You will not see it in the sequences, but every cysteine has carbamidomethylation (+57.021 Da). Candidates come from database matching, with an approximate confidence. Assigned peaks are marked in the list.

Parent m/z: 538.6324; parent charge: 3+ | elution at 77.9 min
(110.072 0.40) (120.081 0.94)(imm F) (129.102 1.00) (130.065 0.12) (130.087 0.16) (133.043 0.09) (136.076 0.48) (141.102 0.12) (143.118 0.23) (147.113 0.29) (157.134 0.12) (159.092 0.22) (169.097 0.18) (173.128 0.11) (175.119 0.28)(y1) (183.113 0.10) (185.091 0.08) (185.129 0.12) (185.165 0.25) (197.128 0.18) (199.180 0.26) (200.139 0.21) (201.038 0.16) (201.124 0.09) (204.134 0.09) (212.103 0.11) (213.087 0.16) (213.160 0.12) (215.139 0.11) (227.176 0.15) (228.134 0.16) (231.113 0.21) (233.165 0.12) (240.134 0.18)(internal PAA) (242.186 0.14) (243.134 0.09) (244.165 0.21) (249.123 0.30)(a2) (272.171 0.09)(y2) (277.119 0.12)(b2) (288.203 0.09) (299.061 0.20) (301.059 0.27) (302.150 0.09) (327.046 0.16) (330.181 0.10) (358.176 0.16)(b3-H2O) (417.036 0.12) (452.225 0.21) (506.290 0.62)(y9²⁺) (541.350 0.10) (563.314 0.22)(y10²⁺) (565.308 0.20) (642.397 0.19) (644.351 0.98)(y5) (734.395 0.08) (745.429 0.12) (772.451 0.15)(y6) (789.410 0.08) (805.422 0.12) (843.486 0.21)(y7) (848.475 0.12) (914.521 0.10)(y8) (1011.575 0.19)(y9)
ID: EFVLNPAAKPFQPR, almost certain, 99%
PTMs: none; Share of listed intensity explained: 34%; Backbone bonds with an ion: 9 of 13; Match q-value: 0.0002; Species: Tenebrio molitor

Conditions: Species sampled: Tenebrio molitor. Proteins were digested with trypsin. Peptides were fragmented with HCD and the spectra were recorded on Q Exactive HF.